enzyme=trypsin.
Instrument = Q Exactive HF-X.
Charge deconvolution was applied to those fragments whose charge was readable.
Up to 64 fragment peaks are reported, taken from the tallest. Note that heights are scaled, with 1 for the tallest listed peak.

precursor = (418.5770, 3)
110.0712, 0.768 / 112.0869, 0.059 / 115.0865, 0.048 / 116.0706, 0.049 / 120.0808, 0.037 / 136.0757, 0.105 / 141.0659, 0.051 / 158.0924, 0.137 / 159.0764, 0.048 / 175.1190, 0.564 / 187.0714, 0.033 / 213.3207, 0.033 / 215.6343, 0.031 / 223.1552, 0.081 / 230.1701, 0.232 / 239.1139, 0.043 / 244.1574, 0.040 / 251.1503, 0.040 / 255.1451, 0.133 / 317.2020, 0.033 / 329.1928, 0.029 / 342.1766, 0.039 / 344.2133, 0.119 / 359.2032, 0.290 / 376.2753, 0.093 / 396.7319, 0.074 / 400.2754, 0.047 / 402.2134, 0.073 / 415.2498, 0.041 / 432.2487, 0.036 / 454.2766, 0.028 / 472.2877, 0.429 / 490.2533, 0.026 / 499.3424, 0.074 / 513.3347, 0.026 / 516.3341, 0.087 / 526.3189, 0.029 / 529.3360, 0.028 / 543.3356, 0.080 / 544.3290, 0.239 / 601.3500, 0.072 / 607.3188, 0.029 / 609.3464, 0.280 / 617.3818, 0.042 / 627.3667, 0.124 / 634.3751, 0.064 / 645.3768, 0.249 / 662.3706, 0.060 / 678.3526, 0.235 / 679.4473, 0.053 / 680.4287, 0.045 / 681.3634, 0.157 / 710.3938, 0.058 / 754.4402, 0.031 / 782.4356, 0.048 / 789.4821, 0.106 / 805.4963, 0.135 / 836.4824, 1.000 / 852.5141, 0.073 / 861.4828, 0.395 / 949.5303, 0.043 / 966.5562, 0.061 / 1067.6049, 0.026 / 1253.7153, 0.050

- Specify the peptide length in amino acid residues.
  The peptide has 9 residues.

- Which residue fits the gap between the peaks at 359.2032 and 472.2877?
  Taking the difference yields 113.0845, in agreement with leucine or isoleucine (L/I), residue mass 113.0841.

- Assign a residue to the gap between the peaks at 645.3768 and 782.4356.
  Observed difference: 137.0588. Matching residue: histidine (H). Residue mass: 137.0589.

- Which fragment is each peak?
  {"175.1190": "y1", "359.2032": "y3", "472.2877": "y4", "609.3464": "y5", "710.3938": "y6", "344.2133": "b1", "544.3290": "b3", "645.3768": "b4", "782.4356": "b5", "158.0924": "y1-NH3", "255.1451": "y2-NH3", "342.1766": "y3-NH3", "454.2766": "y4-H2O", "526.3189": "b3-H2O", "627.3667": "b4-H2O", "516.3341": "a3", "617.3818": "a4", "754.4402": "a5", "1253.7153": "parent", "223.1552": "int HI-CO", "239.1139": "int TH", "251.1503": "int HI", "110.0712": "immonium H", "112.0869": "immonium R-NH3", "230.1701": "whole tag"}

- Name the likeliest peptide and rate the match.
  1) [TMT6plex]-NSLTHISPR, 0.99

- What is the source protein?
  Leucine-rich repeat-containing protein 15 (LRRC15, Q8TF66), residues 183 to 191.

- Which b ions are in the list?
  b1, b3, b4 and b5.

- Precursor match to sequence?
  m/z calculated: 418.5770. Resulting error: +0.1 ppm.

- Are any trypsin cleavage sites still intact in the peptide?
  No missed sites.